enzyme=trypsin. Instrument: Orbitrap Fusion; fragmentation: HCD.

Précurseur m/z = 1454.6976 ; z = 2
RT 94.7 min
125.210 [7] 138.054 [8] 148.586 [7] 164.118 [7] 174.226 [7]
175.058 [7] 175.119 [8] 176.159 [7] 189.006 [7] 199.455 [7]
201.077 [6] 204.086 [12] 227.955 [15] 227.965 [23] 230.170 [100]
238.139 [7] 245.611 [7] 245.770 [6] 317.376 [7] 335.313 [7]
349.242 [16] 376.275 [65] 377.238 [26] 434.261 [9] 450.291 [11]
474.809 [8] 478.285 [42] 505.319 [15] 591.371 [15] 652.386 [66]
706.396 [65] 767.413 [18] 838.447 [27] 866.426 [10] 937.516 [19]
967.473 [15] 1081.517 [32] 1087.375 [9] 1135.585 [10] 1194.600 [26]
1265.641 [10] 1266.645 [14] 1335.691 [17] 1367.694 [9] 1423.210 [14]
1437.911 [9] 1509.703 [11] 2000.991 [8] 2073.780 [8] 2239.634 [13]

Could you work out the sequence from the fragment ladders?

Precursor m/z 1454.6976 at 2+ works out to 2907.381 Da neutral mass.

From a start of water plus a proton (19.018), the y ions read from the C-terminal end:
y1 376.275: +357.257 = K(+229.16)
y2 505.319: +129.044 = E
y3 652.386: +147.067 = F
y4 767.413: +115.027 = D
y5 838.447: +71.034 = A
y6 937.516: +99.069 = V
From the final y ion to the whole peptide (MH+): 1970.87 = residues left unassigned

Take a proton (1.007) as the start and read the b series from the N-terminus:
b1 377.238: +376.231 = F with the terminal +229.16
b2 478.285: +101.047 = T
b3 591.371: +113.086 = L/I
b4 706.396: +115.025 = D
b5 866.426: +160.030 = C(+57.02)
b6 967.473: +101.047 = T
b7 1081.517: +114.044 = N
b8 1194.600: +113.083 = L/I
b9 1265.641: +71.041 = A
b11 1509.703: +244.062 = a gap (could be D + E, in either order)

b 1509.703 plus y 937.516 differs from the neutral mass plus two protons by 462.18 = residues left unassigned

These steps get as far as [TMT6plex]-FTLDC[Carbamidomethyl]TNLA<gap 244.062><gap 462.18>VADFEK[TMT6plex], leaving the gaps open. L = Leu or Ile.

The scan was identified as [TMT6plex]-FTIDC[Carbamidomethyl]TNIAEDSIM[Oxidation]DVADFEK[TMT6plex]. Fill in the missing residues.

244.062 = ED (calculated 244.070)
462.18 = SIM[Oxidation]D (calculated 462.178)
Whole peptide: calculated 2907.392 Da, measured 2907.381.

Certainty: 99%
Annotated peaks:
ion	m/z
intact tag	230.170
a1	349.242
y1	376.275
b1	377.238
a2	450.291
b2	478.285
y2	505.319
b3	591.371
y3	652.386
b4	706.396
y4	767.413
y5	838.447
b5	866.426
y6	937.516
b6	967.473
b7	1081.517
y8-CH4SO	1135.585
b8	1194.600
b9	1265.641
b9 13C	1266.645
y10-CH4SO	1335.691
b11	1509.703